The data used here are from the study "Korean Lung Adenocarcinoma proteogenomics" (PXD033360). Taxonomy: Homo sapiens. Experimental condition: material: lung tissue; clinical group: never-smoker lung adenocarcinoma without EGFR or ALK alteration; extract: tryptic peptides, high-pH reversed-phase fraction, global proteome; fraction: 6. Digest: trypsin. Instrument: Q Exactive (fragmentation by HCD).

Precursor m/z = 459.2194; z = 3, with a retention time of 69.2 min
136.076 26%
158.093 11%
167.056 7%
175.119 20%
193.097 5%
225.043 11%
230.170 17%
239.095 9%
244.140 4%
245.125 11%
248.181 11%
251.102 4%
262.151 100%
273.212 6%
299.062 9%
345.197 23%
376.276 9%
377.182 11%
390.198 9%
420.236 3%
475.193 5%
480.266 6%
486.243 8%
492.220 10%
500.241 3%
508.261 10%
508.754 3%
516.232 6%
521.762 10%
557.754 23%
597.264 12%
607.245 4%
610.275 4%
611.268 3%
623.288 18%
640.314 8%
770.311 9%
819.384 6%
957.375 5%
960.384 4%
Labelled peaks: [(175.119, "y1"), (262.151, "y2"), (377.182, "y3"), (597.264, "y5"), (516.232, "y8(2+)"), (345.197, "b1"), (508.261, "b2"), (623.288, "b3"), (390.198, "b4(2+)"), (500.241, "b6(2+)"), (557.754, "b7(2+)"), (158.093, "y1-NH3"), (244.140, "y2-H2O"), (245.125, "y2-NH3"), (819.384, "b5-NH3"), (480.266, "a2"), (492.220, "YDRG internal"), (136.076, "Imm-Y"), (230.170, "whole tag")]
Top candidate: (+229.16)-DYDRGYDSR
Confidence in the match: 99%
Molecular formula: C55[13C]4H87N16[15N]O21; Precursor mass error: -0.2 ppm; Bonds covered: 7 of 8; Protein match: Eukaryotic translation initiation factor 4B (EIF4B, P23588); Position in protein: 265-273; Neutral mass: 1374.636 Da; Residues the ladder does not order: G5-Y6